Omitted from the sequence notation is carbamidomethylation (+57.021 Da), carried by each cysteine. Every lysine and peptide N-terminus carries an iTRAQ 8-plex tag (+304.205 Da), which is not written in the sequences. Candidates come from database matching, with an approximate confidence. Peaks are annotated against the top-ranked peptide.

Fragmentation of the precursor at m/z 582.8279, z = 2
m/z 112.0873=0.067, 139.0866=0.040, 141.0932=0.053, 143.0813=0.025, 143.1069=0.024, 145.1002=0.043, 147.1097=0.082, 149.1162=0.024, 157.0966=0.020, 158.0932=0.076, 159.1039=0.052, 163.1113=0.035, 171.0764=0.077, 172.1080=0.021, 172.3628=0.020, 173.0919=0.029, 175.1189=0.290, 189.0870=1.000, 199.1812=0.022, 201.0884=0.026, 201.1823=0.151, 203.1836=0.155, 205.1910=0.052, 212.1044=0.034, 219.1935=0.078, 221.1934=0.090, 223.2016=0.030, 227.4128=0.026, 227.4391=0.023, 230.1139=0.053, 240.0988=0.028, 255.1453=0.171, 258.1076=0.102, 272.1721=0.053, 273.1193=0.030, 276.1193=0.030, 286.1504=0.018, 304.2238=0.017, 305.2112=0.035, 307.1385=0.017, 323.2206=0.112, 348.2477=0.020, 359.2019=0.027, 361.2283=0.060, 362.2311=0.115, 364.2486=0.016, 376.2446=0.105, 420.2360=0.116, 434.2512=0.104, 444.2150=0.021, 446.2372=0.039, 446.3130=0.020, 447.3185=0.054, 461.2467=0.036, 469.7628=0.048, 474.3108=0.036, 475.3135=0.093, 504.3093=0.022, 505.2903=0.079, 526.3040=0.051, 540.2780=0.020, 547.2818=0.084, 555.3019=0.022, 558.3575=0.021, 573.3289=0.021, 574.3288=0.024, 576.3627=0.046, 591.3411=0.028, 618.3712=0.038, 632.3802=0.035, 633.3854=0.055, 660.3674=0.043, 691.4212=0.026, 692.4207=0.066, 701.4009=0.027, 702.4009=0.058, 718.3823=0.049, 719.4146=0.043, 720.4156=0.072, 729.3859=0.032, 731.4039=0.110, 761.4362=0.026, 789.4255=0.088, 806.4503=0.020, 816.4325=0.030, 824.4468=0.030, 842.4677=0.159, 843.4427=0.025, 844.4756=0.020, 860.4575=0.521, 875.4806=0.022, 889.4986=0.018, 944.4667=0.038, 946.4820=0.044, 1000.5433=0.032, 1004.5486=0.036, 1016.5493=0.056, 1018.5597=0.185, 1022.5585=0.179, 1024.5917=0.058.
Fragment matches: y1 175.1189, y2 272.1721, y3 359.2019, y4 446.2372, y5 547.2818, y6 660.3674, y7 731.4039, b1 434.2512, b2 505.2903, b3 618.3712, b4 719.4146, b5 806.4503, y1-NH3 158.0932, y2-NH3 255.1453, b4-H2O 701.4009, b6-H2O 875.4806, imm(R-NH3) 112.0873, intact tag 305.2112
Candidate sequences: {"EAITSSPR": "near certain, 99%"}
Precursor mass error: -3.5 ppm; Intensity explained: 19%; Cleavages seen: 7 of 7; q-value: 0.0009; Observed mass: 1163.641 Da; Residues the ladder does not order: none

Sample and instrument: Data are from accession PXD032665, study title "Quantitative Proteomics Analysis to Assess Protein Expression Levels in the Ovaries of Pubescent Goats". The sample is from Capra hircus. The study compares ovarian protein abundance between prepubertal and pubertal goats of an indigenous breed to find proteins linked to puberty onset. Left ovaries from three prepubertal and three pubertal goats were labelled with iTRAQ, pooled and analysed together by LC-MS/MS. Recorded for this sample: strain: Anhui white goat; material: ovary; itraq mix: prepubertal and pubertal ovaries. The proteins had been digested by trypsin. Which instrument? Q Exactive HF.